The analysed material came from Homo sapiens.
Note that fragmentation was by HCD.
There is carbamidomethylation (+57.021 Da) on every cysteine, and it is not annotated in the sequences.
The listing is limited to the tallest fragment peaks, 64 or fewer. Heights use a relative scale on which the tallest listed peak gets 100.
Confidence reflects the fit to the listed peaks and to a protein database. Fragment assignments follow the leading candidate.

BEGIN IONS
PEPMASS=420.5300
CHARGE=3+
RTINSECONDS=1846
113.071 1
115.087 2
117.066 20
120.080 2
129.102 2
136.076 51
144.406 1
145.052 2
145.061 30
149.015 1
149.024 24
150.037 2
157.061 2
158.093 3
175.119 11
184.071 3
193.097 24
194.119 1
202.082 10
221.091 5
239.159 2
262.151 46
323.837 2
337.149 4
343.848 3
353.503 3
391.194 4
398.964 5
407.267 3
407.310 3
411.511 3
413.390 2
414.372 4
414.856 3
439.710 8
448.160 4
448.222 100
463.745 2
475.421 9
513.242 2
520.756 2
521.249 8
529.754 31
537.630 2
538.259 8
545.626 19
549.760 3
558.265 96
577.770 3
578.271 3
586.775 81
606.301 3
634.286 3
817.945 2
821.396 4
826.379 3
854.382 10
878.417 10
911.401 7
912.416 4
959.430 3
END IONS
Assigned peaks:
117.066,a2+
120.080,Imm-F
136.076,Imm-Y
145.061,b2+
158.093,y1-NH3+
175.119,y1+
184.071,b3-H2O+
193.097,internal GY-CO
202.082,b3+
221.091,internal GY
353.503,y9+++
414.856,p-NH3+++
439.710,y8-NH3++
448.222,y8++
529.754,y9++
538.259,y4+
558.265,y10++
577.770,y11-H2O++
578.271,y11-H2O++ isotope
586.775,y11++
821.396,y7-NH3+
878.417,y8-NH3+
Peptide: SGGYGGSRSEFR
Reliability: 0.99
Competing matches: none in contention
Molecular formula: C52H78N18O19 | Calculated monoisotopic mass: 1258.5691 Da | Share of listed intensity explained: 71% | Bonds covered: 6 of 11 | Measured neutral mass: 1258.568 Da | Order not shown by the fragments: G5-R8, S9-F11